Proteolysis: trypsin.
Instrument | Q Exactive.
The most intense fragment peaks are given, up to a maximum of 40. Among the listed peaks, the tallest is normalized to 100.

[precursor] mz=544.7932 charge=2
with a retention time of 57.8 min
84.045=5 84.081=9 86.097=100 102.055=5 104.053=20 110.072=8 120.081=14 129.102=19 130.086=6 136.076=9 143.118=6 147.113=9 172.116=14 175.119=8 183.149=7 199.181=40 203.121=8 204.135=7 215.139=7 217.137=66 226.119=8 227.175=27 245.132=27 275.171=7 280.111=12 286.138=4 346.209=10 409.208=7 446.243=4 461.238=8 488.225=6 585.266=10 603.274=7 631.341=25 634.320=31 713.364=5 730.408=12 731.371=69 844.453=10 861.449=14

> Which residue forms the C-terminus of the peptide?
Lysine [K].

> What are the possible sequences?
MILPPQFDK
ID confidence: firm

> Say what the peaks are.
147.113 y1, 409.208 y3, 634.320 y5, 731.371 y6, 844.453 y7, 245.132 b2, 129.102 y1-18, 130.086 y1-17, 713.364 y6-18, 217.137 a2, 199.181 internal IL-28, 226.119 internal PQ, 227.175 internal IL, 585.266 internal PPQFD, 84.045 imm. Q-17, 84.081 imm. K-17, 86.097 imm. L/I, 104.053 imm. M, 120.081 imm. F